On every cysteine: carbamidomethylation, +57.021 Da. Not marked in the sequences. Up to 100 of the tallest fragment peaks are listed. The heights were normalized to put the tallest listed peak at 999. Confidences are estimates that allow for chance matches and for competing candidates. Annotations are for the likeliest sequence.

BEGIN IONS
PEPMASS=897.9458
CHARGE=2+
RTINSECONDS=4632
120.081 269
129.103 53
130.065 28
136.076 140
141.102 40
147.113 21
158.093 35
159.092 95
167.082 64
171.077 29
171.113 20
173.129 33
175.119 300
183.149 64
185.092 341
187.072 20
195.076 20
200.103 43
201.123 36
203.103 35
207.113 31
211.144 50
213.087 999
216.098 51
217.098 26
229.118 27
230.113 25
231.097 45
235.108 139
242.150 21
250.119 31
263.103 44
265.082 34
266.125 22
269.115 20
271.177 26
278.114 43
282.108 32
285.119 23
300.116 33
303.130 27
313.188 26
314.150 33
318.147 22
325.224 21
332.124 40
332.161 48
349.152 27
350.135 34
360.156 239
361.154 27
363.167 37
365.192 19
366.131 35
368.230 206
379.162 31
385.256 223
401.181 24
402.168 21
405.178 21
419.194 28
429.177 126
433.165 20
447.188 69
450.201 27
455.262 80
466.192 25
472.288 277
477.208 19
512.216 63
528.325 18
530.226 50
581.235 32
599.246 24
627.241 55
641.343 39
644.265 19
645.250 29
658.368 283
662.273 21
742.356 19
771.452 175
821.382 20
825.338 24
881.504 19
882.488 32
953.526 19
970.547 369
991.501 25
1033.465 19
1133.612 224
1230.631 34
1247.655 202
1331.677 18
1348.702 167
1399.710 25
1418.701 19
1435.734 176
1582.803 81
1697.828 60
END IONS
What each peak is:
m/z 175.119: y1
m/z 385.256: y3
m/z 472.288: y4
m/z 658.368: y5
m/z 771.452: y6
m/z 970.547: y8
m/z 1133.612: y9
m/z 1247.655: y10
m/z 1348.702: y11
m/z 1435.734: y12
m/z 1582.803: y13
m/z 1697.828: y14
m/z 213.087: b2
m/z 360.156: b3
m/z 447.188: b4
m/z 662.273: b6
m/z 825.338: b7
m/z 158.093: y1-NH3
m/z 271.177: y2-NH3
m/z 368.230: y3-NH3
m/z 455.262: y4-NH3
m/z 641.343: y5-NH3
m/z 881.504: y7-H2O
m/z 882.488: y7-NH3
m/z 953.526: y8-NH3
m/z 1230.631: y10-NH3
m/z 1331.677: y11-NH3
m/z 1418.701: y12-NH3
m/z 195.076: b2-H2O
m/z 429.177: b4-H2O
m/z 530.226: b5-H2O
m/z 644.265: b6-H2O
m/z 645.250: b6-NH3
m/z 185.092: a2
m/z 332.161: a3
m/z 419.194: a4
m/z 183.149: internal PI-CO
m/z 200.103: internal AQ
m/z 207.113: internal FS-CO
m/z 211.144: internal PI
m/z 216.098: internal TN
m/z 217.098: internal FS-H2O
m/z 235.108: internal FS
m/z 242.150: internal QI
m/z 250.119: internal NY-CO
m/z 263.103: internal DF
m/z 278.114: internal NY
m/z 285.119: internal STN-H2O
m/z 303.130: internal STN
m/z 313.188: internal AQI
m/z 332.124: internal DFS-H2O
m/z 349.152: internal NYA
m/z 350.135: internal DFS
m/z 363.167: internal YAQ
m/z 379.162: internal TNY
m/z 450.201: internal FSTN
m/z 466.192: internal STNY
m/z 477.208: internal NYAQ
m/z 120.081: immonium F
m/z 136.076: immonium Y
m/z 159.092: immonium W
Possible identities:
* PDFSTNYAQIWSPIR - very strong
PTMs: none
Formula: C83H119N21O24
Monoisotopic mass: 1793.8737 Da
Precursor mass error: +1.9 ppm
Organism: Treponema denticola
Measured neutral mass: 1793.877 Da
Order not fixed by the main ion series: A8-Q9, P13-I14

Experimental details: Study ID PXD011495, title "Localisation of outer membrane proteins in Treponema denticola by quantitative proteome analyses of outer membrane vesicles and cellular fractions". Origin (species): Treponema denticola ATCC 35405. Conditions of this sample: strain: ATCC 35405. The protein sample was treated with trypsin for digestion. Fragmentation by HCD; spectra measured on Q Exactive.